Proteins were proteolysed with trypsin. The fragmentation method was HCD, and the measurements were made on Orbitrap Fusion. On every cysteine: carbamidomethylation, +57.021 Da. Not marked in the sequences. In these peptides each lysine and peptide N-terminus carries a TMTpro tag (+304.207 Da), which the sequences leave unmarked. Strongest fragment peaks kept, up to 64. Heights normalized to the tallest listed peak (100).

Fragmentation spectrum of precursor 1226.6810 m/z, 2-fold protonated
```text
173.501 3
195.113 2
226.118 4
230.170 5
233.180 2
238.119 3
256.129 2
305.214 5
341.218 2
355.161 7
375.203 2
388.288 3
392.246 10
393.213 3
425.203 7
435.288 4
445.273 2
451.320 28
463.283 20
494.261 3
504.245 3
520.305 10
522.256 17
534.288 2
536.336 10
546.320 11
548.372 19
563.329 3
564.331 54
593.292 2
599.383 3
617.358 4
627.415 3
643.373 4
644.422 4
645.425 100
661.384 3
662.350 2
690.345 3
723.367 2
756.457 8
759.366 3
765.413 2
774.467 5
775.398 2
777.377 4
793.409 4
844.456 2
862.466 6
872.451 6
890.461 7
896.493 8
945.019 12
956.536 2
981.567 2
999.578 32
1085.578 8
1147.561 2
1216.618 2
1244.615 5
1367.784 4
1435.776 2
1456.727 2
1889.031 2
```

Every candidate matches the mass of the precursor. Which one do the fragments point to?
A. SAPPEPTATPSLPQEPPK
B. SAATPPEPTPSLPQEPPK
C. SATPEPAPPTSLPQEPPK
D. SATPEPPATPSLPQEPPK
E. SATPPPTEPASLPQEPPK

E

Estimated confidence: high
Marked peaks: 195.113 -> int PP | 226.118 -> int PQ | 238.119 -> int PAS-H2O | 256.129 -> int PAS | 305.214 -> tag ion | 355.161 -> int PQE | 392.246 -> b1 | 393.213 -> int TPPP | 425.203 -> int PPTE | 435.288 -> a2 | 445.273 -> b2-H2O | 451.320 -> y1 | 463.283 -> b2 | 522.256 -> int PPPTE | 536.336 -> a3 | 546.320 -> b3-H2O | 548.372 -> y2 | 564.331 -> b3 | 593.292 -> int PPTEPA | 627.415 -> y3-H2O | 643.373 -> b4-H2O | 645.425 -> y3 | 661.384 -> b4 | 756.457 -> y4-H2O | 774.467 -> y4 | 896.493 -> y14²⁺ | 945.019 -> y15²⁺ | 956.536 -> b7 | 981.567 -> y6-H2O | 999.578 -> y6 | 1085.578 -> b8 | 1367.784 -> y10 | 1435.776 -> b12-H2O | 1889.031 -> y15